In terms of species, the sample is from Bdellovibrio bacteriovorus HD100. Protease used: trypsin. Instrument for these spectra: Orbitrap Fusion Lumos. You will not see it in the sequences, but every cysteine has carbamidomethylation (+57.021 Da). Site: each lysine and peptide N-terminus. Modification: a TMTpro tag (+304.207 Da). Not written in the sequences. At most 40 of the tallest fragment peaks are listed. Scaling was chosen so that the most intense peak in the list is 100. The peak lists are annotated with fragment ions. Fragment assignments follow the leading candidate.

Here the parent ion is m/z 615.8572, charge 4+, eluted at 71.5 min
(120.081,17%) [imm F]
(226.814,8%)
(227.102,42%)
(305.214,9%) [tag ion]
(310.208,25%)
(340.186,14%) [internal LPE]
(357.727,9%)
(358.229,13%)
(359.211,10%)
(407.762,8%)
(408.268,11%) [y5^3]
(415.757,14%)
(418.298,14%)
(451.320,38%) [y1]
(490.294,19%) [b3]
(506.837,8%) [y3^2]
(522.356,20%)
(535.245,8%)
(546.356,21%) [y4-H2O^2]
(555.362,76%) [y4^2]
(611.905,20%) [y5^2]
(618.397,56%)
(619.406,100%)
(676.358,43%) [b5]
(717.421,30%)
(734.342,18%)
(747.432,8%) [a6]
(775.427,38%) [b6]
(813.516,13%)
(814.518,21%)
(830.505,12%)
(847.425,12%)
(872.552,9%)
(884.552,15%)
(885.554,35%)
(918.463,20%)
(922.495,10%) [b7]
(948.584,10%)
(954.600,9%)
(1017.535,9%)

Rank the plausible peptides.
GGAEGVFCGVLPEKK
Confidence: 0.99
Could also be: none found
Looks chimeric with: ANINIVAIAQGSSER (3+), giving 535.245 (y5), 717.421 (b4), 734.342 (y7), 830.505 (b5), 847.425 (y8), 918.463 (y9), 1017.535 (y10)